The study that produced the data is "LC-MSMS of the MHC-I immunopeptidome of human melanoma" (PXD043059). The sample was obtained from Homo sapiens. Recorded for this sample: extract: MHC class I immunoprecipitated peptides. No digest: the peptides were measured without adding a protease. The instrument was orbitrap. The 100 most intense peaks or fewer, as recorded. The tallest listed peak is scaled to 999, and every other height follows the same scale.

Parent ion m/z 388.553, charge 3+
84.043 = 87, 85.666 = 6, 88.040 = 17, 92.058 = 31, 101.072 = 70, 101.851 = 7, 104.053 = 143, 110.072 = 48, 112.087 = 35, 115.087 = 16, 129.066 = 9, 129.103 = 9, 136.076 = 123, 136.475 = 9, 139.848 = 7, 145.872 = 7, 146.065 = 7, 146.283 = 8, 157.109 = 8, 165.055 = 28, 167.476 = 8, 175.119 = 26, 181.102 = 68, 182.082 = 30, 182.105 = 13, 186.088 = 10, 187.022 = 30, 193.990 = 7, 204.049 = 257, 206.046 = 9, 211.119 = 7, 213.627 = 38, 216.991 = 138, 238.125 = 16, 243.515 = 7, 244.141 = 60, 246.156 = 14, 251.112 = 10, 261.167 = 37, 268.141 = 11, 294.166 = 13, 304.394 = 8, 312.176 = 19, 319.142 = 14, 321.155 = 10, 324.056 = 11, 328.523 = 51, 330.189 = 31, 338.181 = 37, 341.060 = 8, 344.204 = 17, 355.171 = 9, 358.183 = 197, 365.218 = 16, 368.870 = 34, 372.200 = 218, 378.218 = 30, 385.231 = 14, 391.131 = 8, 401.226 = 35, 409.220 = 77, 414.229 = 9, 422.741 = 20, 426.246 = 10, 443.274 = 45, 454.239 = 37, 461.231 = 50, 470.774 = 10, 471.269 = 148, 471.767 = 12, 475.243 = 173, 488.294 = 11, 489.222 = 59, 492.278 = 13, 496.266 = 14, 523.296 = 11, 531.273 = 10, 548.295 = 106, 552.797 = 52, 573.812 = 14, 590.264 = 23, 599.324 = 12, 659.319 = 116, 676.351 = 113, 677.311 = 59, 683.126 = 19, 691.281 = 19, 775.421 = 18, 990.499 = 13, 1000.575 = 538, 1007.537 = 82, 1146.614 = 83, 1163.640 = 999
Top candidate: RSQVQRARY
How sure: 0.99
PTMs: none
Molecular formula: C48H82N20O14
Calculated monoisotopic mass: 1162.6319 Da
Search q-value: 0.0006
Organism: Homo sapiens
Observed mass: 1162.637 Da
Order taken from the database: none
Matched peaks:
* 101.07 = imm Q
* 112.09 = imm R-NH3
* 136.08 = imm Y
* 182.08 = y1
* 244.14 = b2
* 321.16 = y2-NH3
* 338.18 = y2
* 344.20 = a3
* 355.17 = b3-NH3
* 372.20 = b3
* 378.22 = b6++
* 409.22 = y3
* 443.27 = a4
* 454.24 = b4-NH3
* 471.27 = b4
* 548.30 = y4-NH3
* 599.32 = b5
* 676.35 = y5-NH3
* 775.42 = y6-NH3
* 1007.54 = y8
* 1163.64 = prec